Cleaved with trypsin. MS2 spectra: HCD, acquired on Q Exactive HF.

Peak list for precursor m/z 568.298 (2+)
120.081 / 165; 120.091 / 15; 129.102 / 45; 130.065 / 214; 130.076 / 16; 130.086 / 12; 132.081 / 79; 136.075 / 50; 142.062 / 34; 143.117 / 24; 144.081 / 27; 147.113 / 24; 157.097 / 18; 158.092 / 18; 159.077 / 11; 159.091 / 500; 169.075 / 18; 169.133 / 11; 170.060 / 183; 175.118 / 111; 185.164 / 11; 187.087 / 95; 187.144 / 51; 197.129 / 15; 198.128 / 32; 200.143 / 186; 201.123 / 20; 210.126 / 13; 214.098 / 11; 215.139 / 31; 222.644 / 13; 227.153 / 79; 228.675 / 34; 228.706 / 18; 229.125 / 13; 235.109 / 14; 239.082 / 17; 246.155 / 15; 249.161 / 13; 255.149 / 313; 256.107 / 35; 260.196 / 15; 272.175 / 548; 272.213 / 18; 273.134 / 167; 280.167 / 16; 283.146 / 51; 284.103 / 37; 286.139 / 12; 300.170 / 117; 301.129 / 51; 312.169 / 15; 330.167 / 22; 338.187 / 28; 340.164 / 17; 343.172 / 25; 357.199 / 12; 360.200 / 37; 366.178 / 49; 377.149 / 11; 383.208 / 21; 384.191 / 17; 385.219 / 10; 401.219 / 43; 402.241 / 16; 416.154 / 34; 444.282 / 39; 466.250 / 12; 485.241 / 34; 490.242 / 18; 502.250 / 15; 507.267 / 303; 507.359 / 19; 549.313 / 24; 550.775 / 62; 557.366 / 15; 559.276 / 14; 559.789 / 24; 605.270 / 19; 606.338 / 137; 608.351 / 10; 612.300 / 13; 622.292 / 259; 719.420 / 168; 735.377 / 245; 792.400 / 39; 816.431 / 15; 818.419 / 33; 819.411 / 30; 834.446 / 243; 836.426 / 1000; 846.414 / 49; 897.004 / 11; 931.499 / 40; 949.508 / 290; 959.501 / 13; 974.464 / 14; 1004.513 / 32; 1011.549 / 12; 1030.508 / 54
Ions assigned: 120.081 immonium F, 158.092 y1-17, 159.091 immonium W, 175.118 y1, 187.144 internal LT-28, 197.129 internal LT-18, 215.139 internal LT, 246.155 y2, 272.175 a2, 300.170 b2, 330.167 internal TLD, 343.172 y3-17, 360.200 y3, 383.208 b3-18, 401.219 b3, 466.250 y8-18^2+, 490.242 y4-17, 507.267 y4, 559.789 precursor-17^2+, 605.270 y5-17, 622.292 y5, 735.377 y6, 818.419 y7-18, 836.426 y7, 931.499 y8-18, 949.508 y8
Leading candidate: WLTLDFNAR
Reliability: very high, 99%
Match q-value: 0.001